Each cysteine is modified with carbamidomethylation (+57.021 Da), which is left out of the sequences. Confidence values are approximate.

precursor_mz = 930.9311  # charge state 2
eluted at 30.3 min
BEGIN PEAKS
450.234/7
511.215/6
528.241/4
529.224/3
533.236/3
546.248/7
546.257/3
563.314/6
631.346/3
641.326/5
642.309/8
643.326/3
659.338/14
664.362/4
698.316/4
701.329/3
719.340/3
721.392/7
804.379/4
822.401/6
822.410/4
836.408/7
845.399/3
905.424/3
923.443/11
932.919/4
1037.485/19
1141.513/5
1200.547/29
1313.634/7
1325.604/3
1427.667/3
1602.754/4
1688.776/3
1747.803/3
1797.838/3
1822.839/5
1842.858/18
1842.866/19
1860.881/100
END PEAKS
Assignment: LGSSSNIYN(deam)SDGTLSSTR as its M+1 isotope - tentative, 50%; LGSSSN(deam)IYNSDGTLSSTR as its M+1 isotope - tentative, 40%
Neutral mass: 1859.848 Da (M+1 peak)
Fragment assignments for the first candidate: [(450.234, "y4"), (528.241, "b6-H2O"), (529.224, "b6-NH3"), (546.248, "b6"), (563.314, "y5"), (641.326, "b7-H2O"), (642.309, "b7-NH3"), (659.338, "b7"), (664.362, "y6"), (721.392, "y7"), (804.379, "b8-H2O"), (822.401, "b8"), (836.408, "y8"), (905.424, "y9-H2O"), (923.443, "y9"), (1602.754, "y15")]

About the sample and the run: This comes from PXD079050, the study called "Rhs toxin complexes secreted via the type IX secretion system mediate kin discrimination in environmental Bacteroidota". This sample is of Chryseobacterium nematophagum origin. Sample conditions: material: culture supernatant (secreted proteins); genotype: wild type; time: overnight culture; extract: TCA precipitation. Protein digestion was performed with trypsin. Mass spectrometer: timsTOF HT.